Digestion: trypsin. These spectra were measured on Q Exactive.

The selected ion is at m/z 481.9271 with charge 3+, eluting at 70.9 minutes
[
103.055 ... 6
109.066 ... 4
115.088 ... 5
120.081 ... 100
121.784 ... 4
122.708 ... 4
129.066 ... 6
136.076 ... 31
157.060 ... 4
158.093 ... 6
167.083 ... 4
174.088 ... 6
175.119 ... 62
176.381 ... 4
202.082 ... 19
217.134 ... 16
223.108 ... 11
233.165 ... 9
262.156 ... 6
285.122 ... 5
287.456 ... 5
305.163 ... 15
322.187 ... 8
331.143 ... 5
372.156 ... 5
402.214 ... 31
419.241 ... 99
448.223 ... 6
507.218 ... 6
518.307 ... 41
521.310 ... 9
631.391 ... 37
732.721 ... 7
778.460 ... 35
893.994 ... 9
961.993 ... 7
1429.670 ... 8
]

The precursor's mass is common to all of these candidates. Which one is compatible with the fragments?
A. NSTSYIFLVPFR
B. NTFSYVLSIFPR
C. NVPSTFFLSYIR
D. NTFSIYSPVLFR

Option A, NSTSYIFLVPFR. b and y ions with a match: 7 for A, 2 for B, 1 for C and 3 for D.

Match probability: 99%
Interpreted peaks: imm. F 120.081; y3 419.241; y1 175.119; y4 518.307; y5 631.391; y6 778.460; imm. Y 136.076; y3-17 402.214; b2 202.082; y2-17 305.163; y2 322.187; a2 174.088; y1-17 158.093; b4-18 372.156; b3-18 285.122